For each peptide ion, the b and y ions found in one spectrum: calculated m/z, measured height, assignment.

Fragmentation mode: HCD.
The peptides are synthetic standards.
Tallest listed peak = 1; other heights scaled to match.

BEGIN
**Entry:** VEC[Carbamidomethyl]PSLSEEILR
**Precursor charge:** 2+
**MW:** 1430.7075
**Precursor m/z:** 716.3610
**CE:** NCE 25
175.119 ... 0.031 <y1>
229.118 ... 0.164 <b2>
288.203 ... 0.028 <y2>
389.149 ... 0.384 <b3>
401.287 ... 0.018 <y3>
522.290 ... 0.126 <y9^2+>
530.330 ... 0.025 <y4>
573.234 ... 0.010 <b5>
602.306 ... 1.000 <y10^2+>
659.372 ... 0.033 <y5>
666.827 ... 0.025 <y11^2+>
686.318 ... 0.025 <b6>
746.404 ... 0.168 <y6>
773.350 ... 0.007 <b7>
859.488 ... 0.044 <y7>
946.520 ... 0.066 <y8>
1031.435 ... 0.006 <b9>
1043.573 ... 0.824 <y9>
1144.519 ... 0.006 <b10>
1203.604 ... 0.154 <y10>
1332.646 ... 0.011 <y11>
END

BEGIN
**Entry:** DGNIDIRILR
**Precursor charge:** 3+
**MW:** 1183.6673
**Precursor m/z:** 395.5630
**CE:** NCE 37
173.056 ... 0.063 <b2>
175.119 ... 0.176 <y1>
201.147 ... 0.003 <y3^2+>
279.198 ... 0.061 <y4^2+>
287.099 ... 0.019 <b3>
288.203 ... 0.054 <y2>
335.740 ... 1.000 <y5^2+>
393.253 ... 0.180 <y6^2+>
401.287 ... 0.120 <y3>
449.795 ... 0.054 <y7^2+>
506.817 ... 0.038 <y8^2+>
535.327 ... 0.033 <y9^2+>
557.388 ... 0.004 <y4>
670.472 ... 0.003 <y5>
785.499 ... 0.008 <y6>
END

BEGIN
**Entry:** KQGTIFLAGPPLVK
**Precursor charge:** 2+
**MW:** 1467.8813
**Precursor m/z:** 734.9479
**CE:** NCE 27
147.113 ... 0.271 <y1>
246.181 ... 0.280 <y2>
257.161 ... 0.155 <b2>
415.230 ... 0.068 <b4>
456.318 ... 0.137 <y4>
507.293 ... 0.056 <b10^2+>
528.314 ... 0.302 <b5>
553.371 ... 0.395 <y5>
555.819 ... 0.141 <b11^2+>
610.392 ... 0.738 <y6>
612.361 ... 0.131 <b12^2+>
661.895 ... 0.322 <b13^2+>
670.900 ... 0.257 <y13^2+>
675.382 ... 0.145 <b6>
681.429 ... 0.653 <y7>
788.466 ... 0.282 <b7>
794.513 ... 0.551 <y8>
859.504 ... 0.300 <b8>
916.525 ... 0.331 <b9>
941.582 ... 0.871 <y9>
1013.578 ... 0.059 <b10>
1054.666 ... 0.243 <y10>
1155.714 ... 0.139 <y11>
1212.735 ... 1.000 <y12>
1223.715 ... 0.271 <b12>
1322.783 ... 0.217 <b13>
1340.794 ... 0.295 <y13>
END

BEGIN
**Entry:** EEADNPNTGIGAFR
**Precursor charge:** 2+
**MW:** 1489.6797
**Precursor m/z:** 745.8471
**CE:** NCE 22
175.119 ... 0.052 <y1>
259.092 ... 0.097 <b2>
322.187 ... 0.112 <y2>
330.130 ... 0.057 <b3>
393.224 ... 0.048 <y3>
445.157 ... 0.072 <b4>
450.246 ... 0.433 <y4>
466.751 ... 0.134 <y9^2+>
523.773 ... 0.106 <y10^2+>
559.199 ... 0.224 <b5>
563.330 ... 0.069 <y5>
581.286 ... 0.023 <y11^2+>
616.805 ... 0.182 <y12^2+>
620.352 ... 0.251 <y6>
656.252 ... 0.011 <b6>
681.326 ... 0.014 <y13^2+>
721.399 ... 0.127 <y7>
770.295 ... 0.017 <b7>
835.442 ... 0.069 <y8>
871.343 ... 0.035 <b8>
928.364 ... 0.012 <b9>
932.495 ... 1.000 <y9>
1041.448 ... 0.054 <b10>
1046.538 ... 0.180 <y10>
1098.470 ... 0.005 <b11>
1161.565 ... 0.112 <y11>
1169.507 ... 0.015 <b12>
1232.602 ... 0.090 <y12>
1316.575 ... 0.011 <b13>
END

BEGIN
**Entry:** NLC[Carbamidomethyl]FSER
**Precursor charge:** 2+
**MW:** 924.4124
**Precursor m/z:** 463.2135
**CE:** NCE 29
175.119 ... 0.104 <y1>
228.134 ... 0.110 <b2>
304.162 ... 0.014 <y2>
349.650 ... 0.022 <y5^2+>
388.165 ... 0.045 <b3>
391.194 ... 0.145 <y3>
406.192 ... 0.016 <y6^2+>
538.262 ... 0.396 <y4>
698.293 ... 1.000 <y5>
811.377 ... 0.048 <y6>
END